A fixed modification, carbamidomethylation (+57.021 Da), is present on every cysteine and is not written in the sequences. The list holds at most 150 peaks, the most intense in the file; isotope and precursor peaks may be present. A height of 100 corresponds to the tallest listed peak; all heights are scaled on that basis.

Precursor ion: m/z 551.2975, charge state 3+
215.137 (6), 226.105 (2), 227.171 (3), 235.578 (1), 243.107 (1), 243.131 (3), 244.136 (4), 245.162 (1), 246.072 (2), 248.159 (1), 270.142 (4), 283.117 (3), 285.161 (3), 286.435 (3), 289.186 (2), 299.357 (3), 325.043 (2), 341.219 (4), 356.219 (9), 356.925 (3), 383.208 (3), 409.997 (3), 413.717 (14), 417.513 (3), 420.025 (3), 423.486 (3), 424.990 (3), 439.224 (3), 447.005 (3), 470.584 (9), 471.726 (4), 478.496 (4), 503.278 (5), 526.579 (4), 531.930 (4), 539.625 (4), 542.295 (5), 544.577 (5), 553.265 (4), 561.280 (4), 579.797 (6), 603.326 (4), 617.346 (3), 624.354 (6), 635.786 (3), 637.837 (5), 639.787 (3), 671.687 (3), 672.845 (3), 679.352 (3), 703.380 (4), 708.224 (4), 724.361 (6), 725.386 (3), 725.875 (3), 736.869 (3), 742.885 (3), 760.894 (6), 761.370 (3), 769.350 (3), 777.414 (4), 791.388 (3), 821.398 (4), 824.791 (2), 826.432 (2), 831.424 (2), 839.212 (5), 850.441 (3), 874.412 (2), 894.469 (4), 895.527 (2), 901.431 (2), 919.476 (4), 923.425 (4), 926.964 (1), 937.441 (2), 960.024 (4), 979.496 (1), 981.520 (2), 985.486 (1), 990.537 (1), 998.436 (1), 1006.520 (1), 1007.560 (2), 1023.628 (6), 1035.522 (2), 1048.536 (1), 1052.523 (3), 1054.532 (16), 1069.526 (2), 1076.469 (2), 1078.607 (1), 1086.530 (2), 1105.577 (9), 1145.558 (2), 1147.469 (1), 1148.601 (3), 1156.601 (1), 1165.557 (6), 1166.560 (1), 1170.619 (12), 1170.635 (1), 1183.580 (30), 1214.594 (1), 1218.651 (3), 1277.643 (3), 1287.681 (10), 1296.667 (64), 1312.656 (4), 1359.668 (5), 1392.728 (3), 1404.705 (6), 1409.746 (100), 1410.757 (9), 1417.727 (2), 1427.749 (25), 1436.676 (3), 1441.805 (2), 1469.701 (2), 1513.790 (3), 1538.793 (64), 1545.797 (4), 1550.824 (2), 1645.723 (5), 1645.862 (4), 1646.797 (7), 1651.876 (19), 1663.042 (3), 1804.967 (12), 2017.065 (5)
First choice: LELLELDHEQTRR
Estimated probability: 98%
Modified residues: none
Elemental formula: C70H118N22O24
Calculated mass: 1650.8689 Da
Mass error: +1.1 ppm
Intensity explained: 48%
Backbone bonds with an ion: 6 of 12
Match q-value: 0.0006
From protein: Protein bicaudal D homolog 2 (Bicd2, Q921C5)
Position in protein: 792-804
Species: Mus musculus
Measured neutral mass: 1650.871 Da
Residues the ladder does not order: L6-D7, H8-R13
Ions assigned:
  215.137 a2
  243.131 b2
  356.219 b3
  413.717 y6^2
  470.584 y11^3
  760.894 y12-H2O^2
  826.432 y6
  1054.532 y8
  1165.557 y9-H2O
  1166.560 y9-H2O M+1
  1183.580 y9
  1296.667 y10
  1392.728 y11-NH3
  1409.746 y11
  1410.757 y11 M+1
  1538.793 y12
  1651.876 p

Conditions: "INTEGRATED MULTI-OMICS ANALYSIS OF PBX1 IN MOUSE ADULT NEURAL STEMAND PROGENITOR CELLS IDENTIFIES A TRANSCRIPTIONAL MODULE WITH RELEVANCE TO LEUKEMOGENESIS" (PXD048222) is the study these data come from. Sample: Mus musculus. Digestion was done with trypsin. Spectrometer: timsTOF Pro 2. Processing: isotope clusters collapsed and converted to charge 1; other peaks left as measured.